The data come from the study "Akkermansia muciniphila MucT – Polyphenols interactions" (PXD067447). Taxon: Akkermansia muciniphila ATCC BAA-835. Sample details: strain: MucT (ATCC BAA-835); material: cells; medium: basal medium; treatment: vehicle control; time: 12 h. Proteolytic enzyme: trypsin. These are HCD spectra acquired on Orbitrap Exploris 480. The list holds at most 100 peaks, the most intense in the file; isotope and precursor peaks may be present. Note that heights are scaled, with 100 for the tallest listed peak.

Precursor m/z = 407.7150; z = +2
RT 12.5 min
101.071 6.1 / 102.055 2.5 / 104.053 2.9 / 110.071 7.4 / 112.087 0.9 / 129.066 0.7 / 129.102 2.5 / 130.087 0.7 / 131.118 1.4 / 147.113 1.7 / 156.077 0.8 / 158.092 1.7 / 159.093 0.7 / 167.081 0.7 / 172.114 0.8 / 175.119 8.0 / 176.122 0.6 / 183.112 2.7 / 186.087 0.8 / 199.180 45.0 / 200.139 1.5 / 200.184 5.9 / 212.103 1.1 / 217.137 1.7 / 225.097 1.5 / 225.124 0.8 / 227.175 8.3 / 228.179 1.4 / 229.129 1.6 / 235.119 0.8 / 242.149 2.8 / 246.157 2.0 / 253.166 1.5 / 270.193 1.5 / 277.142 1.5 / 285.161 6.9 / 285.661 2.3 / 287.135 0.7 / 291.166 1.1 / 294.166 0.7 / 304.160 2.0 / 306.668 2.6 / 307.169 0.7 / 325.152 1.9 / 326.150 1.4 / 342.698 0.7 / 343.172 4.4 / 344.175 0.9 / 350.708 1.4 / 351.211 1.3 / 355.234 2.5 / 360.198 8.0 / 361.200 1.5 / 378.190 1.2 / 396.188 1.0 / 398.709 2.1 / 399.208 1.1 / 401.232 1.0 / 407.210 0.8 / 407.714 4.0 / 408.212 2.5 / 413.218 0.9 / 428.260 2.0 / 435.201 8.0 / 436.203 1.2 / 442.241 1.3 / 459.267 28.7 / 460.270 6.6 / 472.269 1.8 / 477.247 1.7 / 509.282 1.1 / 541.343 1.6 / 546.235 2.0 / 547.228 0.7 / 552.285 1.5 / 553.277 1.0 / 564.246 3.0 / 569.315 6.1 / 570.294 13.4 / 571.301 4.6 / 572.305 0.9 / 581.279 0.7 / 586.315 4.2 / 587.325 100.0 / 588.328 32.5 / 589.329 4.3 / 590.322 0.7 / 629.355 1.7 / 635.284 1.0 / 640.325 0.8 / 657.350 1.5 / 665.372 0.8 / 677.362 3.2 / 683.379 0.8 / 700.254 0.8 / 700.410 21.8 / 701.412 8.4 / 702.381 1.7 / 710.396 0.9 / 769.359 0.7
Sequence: HSIWGSK
Conf.: 90%
Mods: none; Calculated monoisotopic mass: 813.4133 Da; Intensity explained: 7%; Bonds covered: 6 of 6; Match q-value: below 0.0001; From protein: exo-alpha-sialidase (Amuc_1835, B2UN42); Species: Akkermansia muciniphila; Precursor neutral mass: 813.415 Da
Fragment assignments: 147.113 = y1 +K | 291.166 = y3 +GS | 477.247 = y4 +W | 677.362 = y6 +SI | 225.097 = b2 +HS | 581.279 = b5 +IWG | 129.102 = y1-H2O | 130.087 = y1-NH3 | 398.709 = precursor-H2O^2+ | 407.714 = precursor^2+ | 110.071 = imm(H) | 159.093 = imm(W) | 399.208 = precursor-H2O^2+ 13C | 408.212 = precursor^2+ 13C
Likely co-fragmented peptide: IRMANAEMER/3 at m/z 407.53, with 175.119 = y1 | 270.193 = b2 | 304.160 = y2 | 401.232 = b3 | 435.201 = y3 | 472.269 = b4 | 564.246 = y4 | 586.315 = b5 | 635.284 = y5 | 657.350 = b6